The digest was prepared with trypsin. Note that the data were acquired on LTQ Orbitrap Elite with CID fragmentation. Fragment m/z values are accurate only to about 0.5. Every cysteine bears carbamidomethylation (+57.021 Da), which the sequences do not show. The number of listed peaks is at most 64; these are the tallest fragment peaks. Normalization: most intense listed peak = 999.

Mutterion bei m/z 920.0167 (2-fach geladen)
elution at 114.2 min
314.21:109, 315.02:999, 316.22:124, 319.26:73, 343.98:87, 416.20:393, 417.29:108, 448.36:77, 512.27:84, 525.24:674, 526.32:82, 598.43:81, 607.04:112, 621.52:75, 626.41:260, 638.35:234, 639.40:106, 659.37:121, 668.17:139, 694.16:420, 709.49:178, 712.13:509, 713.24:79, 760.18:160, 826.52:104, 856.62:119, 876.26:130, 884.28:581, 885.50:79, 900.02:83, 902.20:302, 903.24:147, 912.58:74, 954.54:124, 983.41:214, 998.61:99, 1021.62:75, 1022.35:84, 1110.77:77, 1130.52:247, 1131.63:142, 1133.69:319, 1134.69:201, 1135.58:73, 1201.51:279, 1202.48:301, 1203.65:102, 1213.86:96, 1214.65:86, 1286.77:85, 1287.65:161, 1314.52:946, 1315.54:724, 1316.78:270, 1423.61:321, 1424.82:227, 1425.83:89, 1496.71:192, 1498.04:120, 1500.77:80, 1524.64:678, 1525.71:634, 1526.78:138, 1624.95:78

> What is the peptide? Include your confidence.
SGRDPISQAAFALPLPAK (prob. 99%)

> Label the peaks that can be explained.
y3 315.02, b4 416.20, b4 M+1 417.29, y5 525.24, y5 M+1 526.32, y12-H2O^2 or a6 598.43, y6-NH3 621.52, b6 626.41, y6 638.35, y6 M+1 639.40, y7 709.49, y14^2 712.13, y8 856.62, b9 912.58, b10 983.41, y10 998.61, b11 1130.52, b11 M+1 1131.63, b12 1201.51, y12 1213.86, b13 1314.52, b13 M+1 1315.54, y14 1423.61, a15 1496.71, b15 1524.64, b15 M+1 1525.71

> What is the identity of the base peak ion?
The m/z 315.02 peak is y3, meaning the last 3 residues (PAK), charge 1+.

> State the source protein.
Periplasmic chaperone PpiD (ppiD, P0ADY1), residues 535 to 552.

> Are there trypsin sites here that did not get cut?
Cleavage was missed after R3, for a total of 1.

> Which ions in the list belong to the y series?
y3, y5, y6, y7, y8, y10, y12 and y14.